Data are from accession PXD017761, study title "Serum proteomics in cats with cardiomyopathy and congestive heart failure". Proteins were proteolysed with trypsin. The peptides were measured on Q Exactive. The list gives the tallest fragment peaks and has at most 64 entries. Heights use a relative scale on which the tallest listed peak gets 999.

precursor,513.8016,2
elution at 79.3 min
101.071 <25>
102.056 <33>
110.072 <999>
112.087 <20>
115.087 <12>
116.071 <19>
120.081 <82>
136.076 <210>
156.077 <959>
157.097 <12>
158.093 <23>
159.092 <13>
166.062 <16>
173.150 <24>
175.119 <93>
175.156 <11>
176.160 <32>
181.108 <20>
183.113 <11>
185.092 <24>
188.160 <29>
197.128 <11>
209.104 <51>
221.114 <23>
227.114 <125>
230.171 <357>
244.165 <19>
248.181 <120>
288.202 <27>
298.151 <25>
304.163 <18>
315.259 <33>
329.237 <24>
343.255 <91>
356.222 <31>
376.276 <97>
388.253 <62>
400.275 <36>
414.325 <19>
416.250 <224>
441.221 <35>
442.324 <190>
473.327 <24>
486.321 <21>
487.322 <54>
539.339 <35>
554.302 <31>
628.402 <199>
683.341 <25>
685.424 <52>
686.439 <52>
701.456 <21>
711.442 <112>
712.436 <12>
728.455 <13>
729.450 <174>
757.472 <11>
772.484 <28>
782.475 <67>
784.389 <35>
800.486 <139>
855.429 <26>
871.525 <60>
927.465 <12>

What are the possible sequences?
(+229.16)-WVLTAAH [0.95]

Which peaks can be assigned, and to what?
imm. H 110.072 | y_1+ 156.077 | cleaved tag 230.171 | b_1+ 416.250 | b_3+ 628.402 | b_4+ 729.450 | b_5+ 800.486 | y_2+ 227.114 | b_4-H2O+ 711.442 | b_5-H2O+ 782.475 | a_1+ 388.253 | b_6+ 871.525 | a_2+ 487.322 | y_2-H2O+ 209.104 | y_3+ 298.151 | a_4+ 701.456 | imm. W 159.092

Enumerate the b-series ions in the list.
b1, b3, b4, b5 and b6.